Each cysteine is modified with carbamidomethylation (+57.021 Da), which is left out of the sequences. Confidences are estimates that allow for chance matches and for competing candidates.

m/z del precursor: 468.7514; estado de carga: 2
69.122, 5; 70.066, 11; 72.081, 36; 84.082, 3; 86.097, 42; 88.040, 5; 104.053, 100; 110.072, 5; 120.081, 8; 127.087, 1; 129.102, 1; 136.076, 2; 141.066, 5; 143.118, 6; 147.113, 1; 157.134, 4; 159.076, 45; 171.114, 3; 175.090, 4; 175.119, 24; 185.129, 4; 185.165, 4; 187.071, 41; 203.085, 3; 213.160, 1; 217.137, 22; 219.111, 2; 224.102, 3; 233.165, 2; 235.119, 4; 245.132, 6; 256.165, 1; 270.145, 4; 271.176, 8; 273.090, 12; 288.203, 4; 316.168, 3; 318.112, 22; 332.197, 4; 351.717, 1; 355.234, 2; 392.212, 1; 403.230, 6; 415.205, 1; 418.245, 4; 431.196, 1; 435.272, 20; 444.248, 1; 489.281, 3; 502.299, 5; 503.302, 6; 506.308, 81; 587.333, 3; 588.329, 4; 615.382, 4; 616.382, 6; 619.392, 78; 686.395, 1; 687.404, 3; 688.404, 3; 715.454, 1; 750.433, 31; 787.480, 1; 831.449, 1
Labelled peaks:
mz,ion
175.119,y1+ +R
288.203,y2+ +I
435.272,y3+ +F
506.308,y4+ +A
619.392,y5+ +L
750.433,y6+ +M
187.071,b2+ +DA
318.112,b3+ +M
431.196,b4+ +L
271.176,y2-NH3+
418.245,y3-NH3+
489.281,y4-NH3+
88.040,a1+
159.076,a2+
157.134,int LA-CO
175.090,int AM-CO
185.129,int LA
203.085,int AM
217.137,int ML-CO
219.111,int AF
245.132,int ML
316.168,int AML
332.197,int LAF
86.097,imm. L/I
104.053,imm. M
120.081,imm. F
Top hit: DAMLAFIR
Est. probability: 0.99
Also possible: -
PTMs: none; Molecular formula: C42H69N11O11S; Calculated monoisotopic mass: 935.4899 Da; Precursor error: -1.7 ppm; Cleavages seen: 6 of 7; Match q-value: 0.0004; Precursor neutral mass: 935.488 Da

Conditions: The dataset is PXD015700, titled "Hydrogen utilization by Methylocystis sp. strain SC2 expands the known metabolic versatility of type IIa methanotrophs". Organism of origin: Methylocystis hydrogenophila. The sample: strain: SC2; material: cells. Cleavage enzyme: trypsin. Recorded on Q Exactive.